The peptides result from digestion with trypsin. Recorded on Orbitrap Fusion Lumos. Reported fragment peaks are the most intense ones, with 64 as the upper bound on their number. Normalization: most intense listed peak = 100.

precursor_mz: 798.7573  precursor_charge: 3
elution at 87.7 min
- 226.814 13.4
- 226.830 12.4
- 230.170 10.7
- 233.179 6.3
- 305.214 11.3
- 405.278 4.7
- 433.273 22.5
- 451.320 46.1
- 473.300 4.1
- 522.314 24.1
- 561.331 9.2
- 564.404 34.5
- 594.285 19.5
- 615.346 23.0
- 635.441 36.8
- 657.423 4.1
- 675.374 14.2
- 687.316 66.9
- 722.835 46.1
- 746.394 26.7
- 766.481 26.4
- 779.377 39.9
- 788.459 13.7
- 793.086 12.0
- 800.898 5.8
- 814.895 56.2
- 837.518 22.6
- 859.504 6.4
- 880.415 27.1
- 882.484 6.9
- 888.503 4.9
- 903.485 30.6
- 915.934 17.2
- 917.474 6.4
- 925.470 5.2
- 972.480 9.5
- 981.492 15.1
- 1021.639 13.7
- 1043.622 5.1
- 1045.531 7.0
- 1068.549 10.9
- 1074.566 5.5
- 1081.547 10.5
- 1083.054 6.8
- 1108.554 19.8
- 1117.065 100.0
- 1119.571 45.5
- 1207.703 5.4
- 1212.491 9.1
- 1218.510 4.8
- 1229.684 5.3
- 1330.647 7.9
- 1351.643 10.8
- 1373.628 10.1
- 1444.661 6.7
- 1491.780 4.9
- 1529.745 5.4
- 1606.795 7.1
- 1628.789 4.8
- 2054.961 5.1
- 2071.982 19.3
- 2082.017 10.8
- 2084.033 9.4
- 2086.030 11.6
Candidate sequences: {"(+304.21)-QQNIDFDADALAMALK(+304.21), carrying a sodium ion in place of a proton (+21.982 Da) at an undetermined site": 0.90}
Protein: Peptidyl-prolyl cis-trans isomerase (fkpA, Q6MK44) | Position in protein: 47-62 | Protein's organism: Bdellovibrio bacteriovorus
Annotation: 305.214 (tag ion) | 405.278 (a(1)+) | 433.273 (b(1)+) | 451.320 (y(1)+) | 561.331 (b(2)+) | 564.404 (y(2)+) | 615.346 (y(9)++) | 635.441 (y(3)+) | 675.374 (b(3)+) | 746.394 (y(11)++) | 766.481 (y(4)+) | 788.459 (b(4)+) | 793.086 (precursor-NH3+++) | 837.518 (y(5)+) | 903.485 (b(5)+) | 917.474 (y(14)++) | 981.492 (y(15)++) | 1021.639 (y(7)+) | 1229.684 (y(9)+) | 1373.628 (b(9)+) | 1444.661 (b(10)+) | 1491.780 (y(11)+) | 1606.795 (y(12)+) | 1628.789 (b(12)+)